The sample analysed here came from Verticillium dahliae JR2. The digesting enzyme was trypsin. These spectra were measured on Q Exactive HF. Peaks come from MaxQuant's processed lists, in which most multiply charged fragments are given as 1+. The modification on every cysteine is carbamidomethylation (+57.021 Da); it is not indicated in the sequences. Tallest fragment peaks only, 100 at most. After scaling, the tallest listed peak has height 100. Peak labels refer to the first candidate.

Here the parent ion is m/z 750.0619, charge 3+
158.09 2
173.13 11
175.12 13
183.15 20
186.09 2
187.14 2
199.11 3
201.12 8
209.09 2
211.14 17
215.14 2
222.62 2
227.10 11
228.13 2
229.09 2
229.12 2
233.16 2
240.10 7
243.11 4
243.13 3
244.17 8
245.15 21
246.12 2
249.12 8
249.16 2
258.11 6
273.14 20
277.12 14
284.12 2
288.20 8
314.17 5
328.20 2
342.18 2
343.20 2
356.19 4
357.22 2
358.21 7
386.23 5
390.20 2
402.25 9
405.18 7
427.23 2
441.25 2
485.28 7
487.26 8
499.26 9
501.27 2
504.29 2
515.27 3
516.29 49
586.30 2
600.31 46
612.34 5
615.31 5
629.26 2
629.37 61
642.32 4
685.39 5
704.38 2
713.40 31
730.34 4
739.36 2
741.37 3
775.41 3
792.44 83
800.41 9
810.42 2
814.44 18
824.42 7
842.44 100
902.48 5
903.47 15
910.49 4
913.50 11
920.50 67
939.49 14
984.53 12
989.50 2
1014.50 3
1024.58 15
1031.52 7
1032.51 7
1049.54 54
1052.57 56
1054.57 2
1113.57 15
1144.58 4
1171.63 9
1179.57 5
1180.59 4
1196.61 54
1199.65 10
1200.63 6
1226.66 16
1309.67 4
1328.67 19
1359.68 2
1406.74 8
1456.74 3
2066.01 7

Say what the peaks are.
m/z 158.09: y(1)-NH3
m/z 173.13: a(2)
m/z 175.12: y(1)
m/z 183.15: internal-PL-CO
m/z 199.11: internal-EP-CO
m/z 201.12: b(2)
m/z 209.09: internal-EP-H2O
m/z 211.14: internal-PL
m/z 215.14: internal-LE-CO
m/z 227.10: internal-EP
m/z 228.13: internal-IN
m/z 229.09: internal-NN
m/z 229.12: internal-N(deam)L
m/z 240.10: internal-EQ-H2O
m/z 243.13: internal-LE
m/z 249.12: internal-FE-CO
m/z 258.11: internal-EQ
m/z 277.12: internal-FE
m/z 288.20: y(2)
m/z 342.18: internal-INN
m/z 357.22: b(3)
m/z 358.21: internal-PLF
m/z 390.20: internal-LFE
m/z 402.25: y(3)
m/z 405.18: internal-FEQ
m/z 485.28: b(4)
m/z 487.26: internal-EPLF
m/z 499.26: y(4)-NH3
m/z 516.29: y(4)
m/z 600.31: b(5)
m/z 612.34: y(5)-NH3
m/z 615.31: internal-PLFEQ
m/z 629.37: y(5)
m/z 713.40: b(6)
m/z 775.41: y(6)-NH3
m/z 792.44: y(6)
m/z 810.42: b(13) 2+
m/z 814.44: a(7)
m/z 824.42: b(7)-H2O
m/z 842.44: b(7)
m/z 903.47: y(7)-NH3
m/z 920.50: y(7)
m/z 939.49: b(8)
m/z 1024.58: a(9)
m/z 1031.52: y(8)-H2O
m/z 1032.51: y(8)-NH3
m/z 1049.54: y(8)
m/z 1052.57: b(9)
m/z 1179.57: y(9)-NH3
m/z 1196.61: y(9)
m/z 1199.65: b(10)
m/z 1406.74: y(11)
m/z 1456.74: b(12)

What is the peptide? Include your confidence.
TVRQN(deam)LEPLFEQYINNLR [near certain, 99%]

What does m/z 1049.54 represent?
The signal at m/z 1049.54 corresponds to y(8), namely the last 8 residues (EQYINNLR), charge 1+.

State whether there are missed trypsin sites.
1: after R3.

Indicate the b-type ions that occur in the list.
b2, b3, b4, b5, b6, b7, b8, b9, b10, b12 and b13.

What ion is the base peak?
Peak at m/z 842.44, assigned b(7): the first 7 residues (TVRQNLE), charge 1+.